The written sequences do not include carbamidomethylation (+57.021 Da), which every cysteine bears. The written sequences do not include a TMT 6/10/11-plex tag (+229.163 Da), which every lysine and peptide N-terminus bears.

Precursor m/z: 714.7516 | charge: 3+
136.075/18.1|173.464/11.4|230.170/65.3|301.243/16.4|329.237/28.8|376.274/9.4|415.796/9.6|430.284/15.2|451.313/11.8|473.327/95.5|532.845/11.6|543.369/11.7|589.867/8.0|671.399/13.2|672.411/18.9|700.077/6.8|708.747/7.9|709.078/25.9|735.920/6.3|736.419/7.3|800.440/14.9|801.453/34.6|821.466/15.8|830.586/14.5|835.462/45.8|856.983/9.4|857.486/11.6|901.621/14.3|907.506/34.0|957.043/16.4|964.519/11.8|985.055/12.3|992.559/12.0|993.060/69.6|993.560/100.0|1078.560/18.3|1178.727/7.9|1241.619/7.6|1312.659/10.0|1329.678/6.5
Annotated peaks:
ion	m/z
y2	473.327
cleaved tag	230.170
b10^2+	835.462
b5	801.453
y11^2+	907.506
b1	329.237
precursor-NH3^3+	709.078
b4	672.411
b7	1078.560
imm(Y)	136.075
a1	301.243
b2	430.284
y9^2+	800.440
y3	830.586
y4	901.621
y7^2+	671.399
b6	964.519
y4^2+	451.313
b3	543.369
y5^2+	532.845
y10^2+ 13C	857.486
b9	1312.659
y3^2+	415.796
y1	376.274
y10^2+	856.983
y6^2+	589.867
precursor-H2O^3+	708.747
y6	1178.727
b8	1241.619
y8^2+ 13C	736.419
y8^2+	735.920
Sequence: VTIEEYNYAKPK (0.99)
Formula: C91[13C]12H163N18[15N]3O27
Calculated monoisotopic mass: 2141.2341 Da
Backbone bonds with an ion: 11 of 11
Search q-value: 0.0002
Species: Chaetomium thermophilum
Order taken from the database: none

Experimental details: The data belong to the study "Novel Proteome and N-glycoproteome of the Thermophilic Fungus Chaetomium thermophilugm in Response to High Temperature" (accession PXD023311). Sample from Thermochaetoides thermophila. The sample: strain: CGMCC 3.17990; material: mycelium; medium: CCM medium; time: 3 days growth; temperature: 30, 50 and 55 °C mixed in one TMT set; fraction: 9. Digestion of the proteins employed trypsin. How were the spectra acquired? On Q Exactive Plus, using HCD.